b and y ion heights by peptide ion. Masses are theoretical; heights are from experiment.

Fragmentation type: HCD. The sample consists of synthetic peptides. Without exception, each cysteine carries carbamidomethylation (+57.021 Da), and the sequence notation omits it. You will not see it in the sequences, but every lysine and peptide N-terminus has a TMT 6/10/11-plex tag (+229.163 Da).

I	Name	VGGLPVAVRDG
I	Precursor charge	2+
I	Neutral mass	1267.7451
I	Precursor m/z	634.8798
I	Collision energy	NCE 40
556.3656	999 b4
940.5211	649 y10
329.2386	480 b1
752.4868	470 b6
823.5239	430 b7
713.3940	400 y7
443.2816	300 b3
597.3638	280 b10^2+
539.8503	180 b9^2+
386.2601	170 b2
347.1674	100 y3
517.2729	100 y5
883.4996	100 y9
//

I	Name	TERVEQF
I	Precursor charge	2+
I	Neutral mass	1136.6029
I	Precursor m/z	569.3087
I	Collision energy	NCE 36
422.7399	999 b5^2+
486.7692	599 b6^2+
844.4726	559 b5
166.0863	270 y1
616.3616	210 b3
715.4300	130 b4
358.2186	90 b4^2+
972.5312	70 b6
294.1448	60 y2
//

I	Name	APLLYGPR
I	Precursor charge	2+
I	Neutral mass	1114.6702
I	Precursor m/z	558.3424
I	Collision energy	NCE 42
301.2073	999 b1
815.4774	879 y7
511.3441	839 b3
624.4282	799 b4
175.1190	210 y1
787.4915	190 b5
329.1932	180 y3
492.2565	180 y4
398.2601	160 b2
844.5130	160 b6
605.3406	140 y5
272.1717	120 y2
718.4246	80 y6
//

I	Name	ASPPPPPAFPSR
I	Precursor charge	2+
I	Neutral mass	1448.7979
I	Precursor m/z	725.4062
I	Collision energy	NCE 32
388.2393	999 b2
1062.5731	739 y10
301.2073	509 b1
965.5203	320 y9
1149.6051	300 y11
531.7902	260 y10^2+
868.4676	220 y8
483.2638	190 y9^2+
434.7374	150 y8^2+
771.4148	100 y7
175.1190	90 y1
359.2037	80 y3
386.2110	80 y7^2+
485.2921	70 b3
1091.6086	70 b9
674.3621	50 y6
582.3448	40 b4
944.5403	40 b8
506.2722	30 y4
337.6847	10 y6^2+
575.3062	10 y11^2+
679.3976	10 b5
//

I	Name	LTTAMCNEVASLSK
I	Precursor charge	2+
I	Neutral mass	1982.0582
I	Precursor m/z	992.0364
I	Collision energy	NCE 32
376.2757	999 y1
343.2543	789 b1
463.3078	769 y2
734.4610	729 y5
616.3867	639 b4
663.4238	599 y4
1150.5435	549 b8
444.3019	500 b2
747.4272	460 b5
1249.6118	460 b9
545.3496	420 b3
1236.6455	420 y9
1367.6860	380 y10
833.5294	370 y6
1640.8185	360 y13
1320.6489	320 b10
576.3918	280 y3
1076.6149	270 y8
1539.7709	240 y12
907.4579	230 b6
1438.7231	230 y11
1021.5008	170 b7
1407.6809	170 b11
962.5720	160 y7
1607.7970	150 b13
1520.7650	90 b12
//

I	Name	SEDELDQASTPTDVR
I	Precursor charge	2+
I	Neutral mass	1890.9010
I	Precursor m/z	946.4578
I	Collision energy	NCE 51
274.1874	999 y2
175.1190	829 y1
561.2718	609 b3
690.3144	350 b4
918.4254	190 b6
317.2022	180 b1
446.2448	160 b2
775.3945	80 y7
803.3984	60 b5
587.3148	30 y5
1046.4840	30 b7
389.2143	20 y3
846.4316	20 y8
//

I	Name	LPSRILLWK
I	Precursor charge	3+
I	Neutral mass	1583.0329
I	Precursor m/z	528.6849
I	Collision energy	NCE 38
529.3578	999 y6^2+
562.3550	200 y2
621.4002	190 y8^2+
343.2543	150 b1
376.2757	140 y1
675.4391	100 y3
342.2237	90 b4^2+
788.5232	40 y4
455.3078	30 b6^2+
901.6072	30 y5
511.8498	20 b7^2+
527.3391	20 b3
604.8895	20 b8^2+
398.7657	10 b5^2+
//

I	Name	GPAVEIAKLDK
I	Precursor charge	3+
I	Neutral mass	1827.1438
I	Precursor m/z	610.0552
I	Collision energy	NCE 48
376.2757	999 y1
683.3926	619 b5
287.1917	569 b1
455.2816	569 b3
554.3500	390 b4
491.3027	260 y2
796.4766	180 b6
867.5137	130 b7
384.2444	90 b2
612.8895	60 b8^2+
516.8445	50 y5^2+
573.3865	40 y6^2+
1032.6818	40 y5
481.3260	30 y4^2+
726.9449	30 b10^2+
771.4870	30 y10^2+
961.6447	30 y4
637.9078	20 y7^2+
687.4421	20 y8^2+
1145.7659	20 y6
1274.8083	20 y7
669.4315	10 b9^2+
//

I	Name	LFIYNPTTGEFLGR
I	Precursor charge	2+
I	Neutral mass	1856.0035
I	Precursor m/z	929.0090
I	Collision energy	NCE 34
343.2543	999 b1
490.3227	929 b2
603.4067	579 b3
880.5130	390 b5
977.5051	380 y9
766.4701	260 b4
1254.6113	260 y11
492.2929	230 y4
1091.5480	200 y10
175.1190	160 y1
1514.7638	160 y13
1367.6954	140 y12
678.3569	60 y6
779.4046	60 y7
345.2245	50 y3
1078.6134	40 b7
1365.7252	40 b10
621.3355	20 y5
1179.6611	20 b8
1682.8992	20 b13
//

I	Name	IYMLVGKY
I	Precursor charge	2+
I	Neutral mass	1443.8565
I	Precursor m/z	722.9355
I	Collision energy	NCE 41
343.2543	999 b1
637.3581	769 b3
506.3176	639 b2
750.4421	559 b4
596.3605	539 y3
695.4290	370 y4
1102.6168	220 y7
808.5130	170 y5
849.5106	170 b5
939.5535	170 y6
539.3391	120 y2
906.5320	90 b6
//

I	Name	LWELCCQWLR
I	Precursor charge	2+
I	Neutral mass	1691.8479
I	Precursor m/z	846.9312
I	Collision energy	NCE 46
658.3762	999 b3
343.2543	789 b1
175.1190	759 y1
529.3336	350 b2
771.4603	350 b4
931.4909	150 b5
1035.4863	120 y7
288.2030	110 y2
474.2823	90 y3
602.3409	80 y4
762.3716	80 y5
1164.5288	80 y8
922.4022	60 y6
1350.6082	50 y9
1091.5215	40 b6
1219.5801	30 b7
//

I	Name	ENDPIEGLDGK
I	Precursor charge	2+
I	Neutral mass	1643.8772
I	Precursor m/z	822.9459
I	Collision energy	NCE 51
588.2827	999 b3
359.2128	909 b1
433.2972	629 y2
473.2557	529 b2
376.2757	130 y1
548.3242	100 y3
685.3354	90 b4
718.4297	50 y5
661.4082	20 y4
798.4195	20 b5
847.4723	20 y6
927.4621	10 b6
//

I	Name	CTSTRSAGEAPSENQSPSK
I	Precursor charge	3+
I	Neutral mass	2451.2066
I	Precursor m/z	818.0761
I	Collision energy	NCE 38
560.3605	999 y3
647.3926	440 y4
376.2757	350 y1
590.2849	350 b9^2+
463.3078	280 y2
1179.5625	230 b9
390.2009	170 b1
839.3886	170 b14^2+
782.3672	140 b13^2+
625.8035	110 b10^2+
280.6839	90 y3^2+
491.2485	90 b2
903.4179	90 b15^2+
1250.5996	90 b10
418.2183	70 b5^2+
578.2806	70 b3
679.3282	70 b4
717.8459	70 b12^2+
1202.6215	70 y9
775.4511	60 y5
674.3298	50 b11^2+
1105.5687	50 y8
887.4501	40 y15^2+
1563.7271	40 b13
461.7343	30 b6^2+
525.7636	30 b8^2+
835.4294	30 b5
946.9340	30 b16^2+
1018.5367	30 y7
1050.5200	30 b8
1273.6586	30 y10
1677.7700	30 b14
497.2529	20 b7^2+
922.4614	20 b6
995.4603	20 b17^2+
1032.0138	20 y18^2+
388.2292	10 y5^2+
981.4899	10 y17^2+
1434.6844	10 b12
//

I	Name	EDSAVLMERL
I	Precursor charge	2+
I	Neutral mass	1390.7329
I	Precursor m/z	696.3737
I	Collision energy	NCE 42
731.3773	999 b5
632.3089	949 b4
474.2397	490 b2
844.4614	490 b6
918.5077	360 y8
359.2128	330 b1
288.2030	300 y2
561.2718	260 b3
1033.5347	130 y9
548.2861	120 y4
975.5018	100 b7
1104.5444	100 b8
661.3702	90 y5
630.8264	80 b9^2+
417.2456	60 y3
831.4757	60 y7
760.4386	40 y6
132.1019	30 y1
//